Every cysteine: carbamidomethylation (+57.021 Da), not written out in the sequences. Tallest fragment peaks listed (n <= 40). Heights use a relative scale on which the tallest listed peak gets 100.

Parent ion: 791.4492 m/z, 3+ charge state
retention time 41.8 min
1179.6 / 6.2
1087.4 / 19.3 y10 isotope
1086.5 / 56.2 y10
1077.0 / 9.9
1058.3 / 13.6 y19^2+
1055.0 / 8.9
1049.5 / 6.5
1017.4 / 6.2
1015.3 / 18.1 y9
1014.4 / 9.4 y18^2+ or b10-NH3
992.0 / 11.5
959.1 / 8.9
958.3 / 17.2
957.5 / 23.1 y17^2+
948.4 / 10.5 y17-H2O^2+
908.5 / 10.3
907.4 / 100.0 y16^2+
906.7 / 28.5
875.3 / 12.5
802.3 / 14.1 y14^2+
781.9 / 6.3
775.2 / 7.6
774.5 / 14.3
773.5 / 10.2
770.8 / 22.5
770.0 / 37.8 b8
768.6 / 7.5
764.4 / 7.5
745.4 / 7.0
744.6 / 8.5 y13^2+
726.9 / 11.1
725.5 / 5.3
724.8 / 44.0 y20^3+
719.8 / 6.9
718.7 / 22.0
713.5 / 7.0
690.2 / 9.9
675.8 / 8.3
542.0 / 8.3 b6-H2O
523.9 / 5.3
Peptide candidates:
1. SLGSNTPINM[+15.9949]VRATIDGLKQLK, probability 90%
Mods: oxidation on M10; Calculated monoisotopic mass: 2371.2893 Da; Cleavages seen: 8 of 21; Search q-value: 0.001; Protein match: Small ribosomal subunit protein uS5 (rpsE, A0A2T5IP79); Observed mass: 2371.326 Da

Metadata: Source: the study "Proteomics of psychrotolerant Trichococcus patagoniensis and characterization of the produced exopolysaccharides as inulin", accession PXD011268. Species sampled: Trichococcus patagoniensis. Conditions of this sample: strain: DSM 18806T; material: cells; treatment: growth at 0 °C; extract: French press lysate, in-gel tryptic digest; fraction: gel slice d. The proteins underwent trypsin digestion. Peptides were fragmented with CID and the spectra were recorded on LTQ Orbitrap. MS2 resolution: low (0.5 m/z tolerance).